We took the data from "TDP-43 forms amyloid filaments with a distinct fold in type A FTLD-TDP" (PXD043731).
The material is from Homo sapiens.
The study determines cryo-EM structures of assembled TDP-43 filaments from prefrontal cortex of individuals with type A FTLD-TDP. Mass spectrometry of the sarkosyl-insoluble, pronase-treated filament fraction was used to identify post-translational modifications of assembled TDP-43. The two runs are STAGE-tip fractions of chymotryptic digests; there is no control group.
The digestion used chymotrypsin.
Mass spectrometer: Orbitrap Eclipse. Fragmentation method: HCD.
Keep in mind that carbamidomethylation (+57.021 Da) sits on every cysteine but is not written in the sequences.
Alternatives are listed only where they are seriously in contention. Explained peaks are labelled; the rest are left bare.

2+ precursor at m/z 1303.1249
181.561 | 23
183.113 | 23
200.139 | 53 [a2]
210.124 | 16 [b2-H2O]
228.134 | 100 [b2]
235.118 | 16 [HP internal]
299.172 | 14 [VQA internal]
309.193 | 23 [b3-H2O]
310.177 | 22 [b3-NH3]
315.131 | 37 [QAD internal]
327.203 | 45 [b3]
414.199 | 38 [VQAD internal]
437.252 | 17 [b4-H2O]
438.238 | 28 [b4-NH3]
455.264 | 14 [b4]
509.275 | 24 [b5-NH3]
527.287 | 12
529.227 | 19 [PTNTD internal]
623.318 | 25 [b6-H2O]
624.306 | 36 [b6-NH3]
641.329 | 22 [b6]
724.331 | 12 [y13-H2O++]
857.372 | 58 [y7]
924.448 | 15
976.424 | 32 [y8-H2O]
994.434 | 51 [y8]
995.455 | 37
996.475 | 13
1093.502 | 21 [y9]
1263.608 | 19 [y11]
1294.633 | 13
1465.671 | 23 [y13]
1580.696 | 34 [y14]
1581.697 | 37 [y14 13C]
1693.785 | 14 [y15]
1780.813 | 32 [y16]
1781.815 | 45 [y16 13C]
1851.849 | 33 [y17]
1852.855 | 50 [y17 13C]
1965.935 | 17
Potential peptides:
1. QVVQADIASIDSDAVVHPTNTDFY, very high
Modifications: none
Chemical formula: C114H173N29O41
Precursor mass error: +0.3 ppm
Matched intensity: 87%
Bond coverage: 13 of 23
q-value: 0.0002
Protein match: Core histone macro-H2A.1 (MACROH2A1, O75367)
Residues: 198-221
Species: Homo sapiens
Precursor neutral mass: 2604.235 Da
Residues whose order the peaks leave open: Q1-V2, A5-D6, S12-D13, A14-V15, P18-Y24